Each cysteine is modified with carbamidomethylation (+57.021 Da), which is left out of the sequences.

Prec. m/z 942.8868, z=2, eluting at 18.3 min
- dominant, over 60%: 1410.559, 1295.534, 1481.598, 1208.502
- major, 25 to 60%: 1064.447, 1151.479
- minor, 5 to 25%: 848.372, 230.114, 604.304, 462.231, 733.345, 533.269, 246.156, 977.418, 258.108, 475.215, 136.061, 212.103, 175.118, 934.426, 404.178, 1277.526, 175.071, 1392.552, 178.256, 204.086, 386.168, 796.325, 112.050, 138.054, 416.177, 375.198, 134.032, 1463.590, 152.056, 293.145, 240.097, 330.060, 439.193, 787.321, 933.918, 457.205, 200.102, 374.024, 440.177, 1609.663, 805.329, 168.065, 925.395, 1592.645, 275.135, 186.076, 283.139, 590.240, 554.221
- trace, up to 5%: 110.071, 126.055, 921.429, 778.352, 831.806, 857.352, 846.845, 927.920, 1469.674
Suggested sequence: SSTQADSGSSEDEAASEAR 0.99
Calculated mass: 1883.7617 Da; Error: -1.4 ppm; Bond coverage: 17 of 18; Protein: Interferon-related developmental regulator 2 (Ifrd2, Q9D8U0); Position in protein: 23-41; Neutral mass: 1883.759 Da
Peaks accounted for:
175.118  y(1)
246.156  y(2)
375.198  y(3)
462.231  y(4)
533.269  y(5)
604.304  y(6)
733.345  y(7)
848.372  y(8)
977.418  y(9)
1064.447  y(10)
1151.479  y(11)
1208.502  y(12)
1295.534  y(13)
1410.559  y(14)
1481.598  y(15)
1609.663  y(16)
805.329  y(16)^2
175.071  b(2)
404.178  b(4)
475.215  b(5)
590.240  b(6)
1277.526  y(13)-18
1392.552  y(14)-18
1463.590  y(15)-18
796.325  y(16)-18^2
846.845  y(17)-18^2
258.108  b(3)-18
386.168  b(4)-18
457.205  b(5)-18
200.102  internal QA
212.103  internal TQ-18
230.114  internal TQ
416.177  internal TQAD

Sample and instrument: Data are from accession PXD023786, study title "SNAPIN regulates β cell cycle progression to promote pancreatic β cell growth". The sample comes from Mus musculus. The sample: strain: Min6; material: pancreatic beta cell line cells; treatment: anti-Flag pull-down; extract: Flag immunoprecipitation eluate. The peptides come from proteins digested with trypsin. The instrument was Orbitrap Fusion Lumos, and the fragmentation method was HCD.